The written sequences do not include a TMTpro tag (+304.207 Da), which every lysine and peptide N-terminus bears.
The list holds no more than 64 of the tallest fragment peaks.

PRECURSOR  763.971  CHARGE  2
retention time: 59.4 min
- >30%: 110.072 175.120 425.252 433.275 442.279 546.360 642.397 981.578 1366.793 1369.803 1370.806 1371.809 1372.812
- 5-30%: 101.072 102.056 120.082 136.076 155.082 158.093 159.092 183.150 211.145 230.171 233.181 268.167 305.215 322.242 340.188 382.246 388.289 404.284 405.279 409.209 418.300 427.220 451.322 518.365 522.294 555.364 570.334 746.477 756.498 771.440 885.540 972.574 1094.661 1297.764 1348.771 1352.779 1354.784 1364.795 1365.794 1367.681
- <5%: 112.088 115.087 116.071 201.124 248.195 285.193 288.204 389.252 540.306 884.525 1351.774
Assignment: QIPIESIPGIR [0.99]
Modified residues: only the fixed ones; Formula: C63[13C]7H120N16[15N]2O19; Monoisotopic mass: 1525.9153 Da; Source protein: Histone acetyltransferase KAT2B (Kat2b, Q9JHD1); Neutral mass: 1525.927 Da; Order not shown by the fragments: P8-G9
Fragment matches: imm Q at 101.072, imm E at 102.056, imm R-17 at 112.088, int PG at 155.082, y1-17 at 158.093, y1 at 175.120, int IP-28 at 183.150, int SI at 201.124, int IP at 211.145, int IPG at 268.167, y2 at 288.204, whole tag at 305.215, int PIE at 340.188, a1 at 405.279, y4-17 at 425.252, int PIES at 427.220, b1 at 433.275, y4 at 442.279, a2 at 518.365, int PIESI at 540.306, b2 at 546.360, y5 at 555.364, y6 at 642.397, b4 at 756.498, y7 at 771.440, y8 at 884.525, b5 at 885.540, b6 at 972.574, y9 at 981.578, y10 at 1094.661

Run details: Sampled organism(s): Mus musculus. The study examines how protein solubility changes in mouse liver with age, profiling soluble and insoluble (insolubilome) protein fractions. Liver tissue fractions from mice of different ages were TMT 18-plex labelled, pooled and fractionated, so each run holds all conditions. Recorded for this sample: run type: fraction series; material: liver; fraction: 48. Protease used: trypsin. MS instrument: Orbitrap Exploris 480 | fragmentation: HCD.